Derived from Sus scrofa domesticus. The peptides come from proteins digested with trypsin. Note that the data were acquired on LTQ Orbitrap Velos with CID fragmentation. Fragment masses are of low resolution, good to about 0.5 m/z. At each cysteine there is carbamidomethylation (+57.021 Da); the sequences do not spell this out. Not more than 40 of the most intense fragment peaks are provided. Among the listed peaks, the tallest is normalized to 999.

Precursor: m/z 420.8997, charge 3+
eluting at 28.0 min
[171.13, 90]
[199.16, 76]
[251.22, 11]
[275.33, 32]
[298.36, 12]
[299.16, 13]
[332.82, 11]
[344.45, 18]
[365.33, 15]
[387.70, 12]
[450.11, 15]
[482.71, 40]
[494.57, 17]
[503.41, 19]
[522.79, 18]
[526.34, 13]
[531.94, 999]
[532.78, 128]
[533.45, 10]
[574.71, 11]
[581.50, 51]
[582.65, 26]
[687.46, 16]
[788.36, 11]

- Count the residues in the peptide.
  11 residues.

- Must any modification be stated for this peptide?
  No modification to report.

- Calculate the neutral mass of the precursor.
  That works out to 1259.677 Da: (m/z − 1.00728) × 3.

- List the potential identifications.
  VVVFEGEPEKK (near certain)

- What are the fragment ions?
  - a2, 171.13
- b2, 199.16
- y2, 275.33
- y8 2+, 482.71
- y9 2+, 531.94
- y10 2+, 581.50

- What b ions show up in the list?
  b2.

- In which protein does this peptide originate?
  Peroxiredoxin-5 (PRDX5, A0A8D0VPF4), residues 21 to 31 (other genes whose proteins hold it: 1).

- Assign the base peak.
  The ion y9 2+ gives the peak at m/z 531.94; it corresponds to the last 9 residues (VFEGEPEKK), charge 2+.

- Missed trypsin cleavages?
  The missed-cleavage count is 1, with no cut after K10.